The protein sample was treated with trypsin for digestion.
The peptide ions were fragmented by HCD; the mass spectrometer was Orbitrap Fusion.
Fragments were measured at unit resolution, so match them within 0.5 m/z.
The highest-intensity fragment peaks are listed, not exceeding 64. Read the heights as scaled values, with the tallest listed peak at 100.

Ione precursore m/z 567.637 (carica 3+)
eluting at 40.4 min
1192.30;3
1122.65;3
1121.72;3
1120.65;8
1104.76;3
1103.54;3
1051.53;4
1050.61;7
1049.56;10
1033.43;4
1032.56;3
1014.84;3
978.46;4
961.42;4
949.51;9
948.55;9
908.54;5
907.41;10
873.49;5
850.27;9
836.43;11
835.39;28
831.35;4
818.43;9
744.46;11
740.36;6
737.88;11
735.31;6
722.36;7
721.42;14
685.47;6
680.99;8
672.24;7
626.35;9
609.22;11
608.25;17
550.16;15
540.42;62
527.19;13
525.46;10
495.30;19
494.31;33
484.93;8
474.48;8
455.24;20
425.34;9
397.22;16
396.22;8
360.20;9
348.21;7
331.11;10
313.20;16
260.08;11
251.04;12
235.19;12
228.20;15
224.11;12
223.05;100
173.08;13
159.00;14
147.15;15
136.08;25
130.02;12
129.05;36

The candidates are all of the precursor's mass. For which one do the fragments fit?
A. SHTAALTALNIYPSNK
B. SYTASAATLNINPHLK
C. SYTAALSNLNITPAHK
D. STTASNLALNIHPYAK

B, i.e. SYTASAATLNINPHLK.

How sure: high
Fragment annotation: a2+ 223.05 | y1-H2O+ 129.05 | y4+ 494.31 | y7+ 835.39 | imm Y 136.08 | y5+ 608.25 | y3+ 397.22 | y1+ 147.15 | y6+ 721.42 | b2+ 251.04 | y2+ 260.08 | y7+ isotope 836.43 | y9++ 525.46 | y9+ 1049.56 | y8+ 948.55 | y7-NH3+ 818.43 | y10+ 1120.65 | y9+ isotope 1050.61 | y6+ isotope 722.36 | b8-H2O+ 735.31 | y10+ isotope 1121.72 | y9-NH3+ 1032.56 | y10-NH3+ 1103.54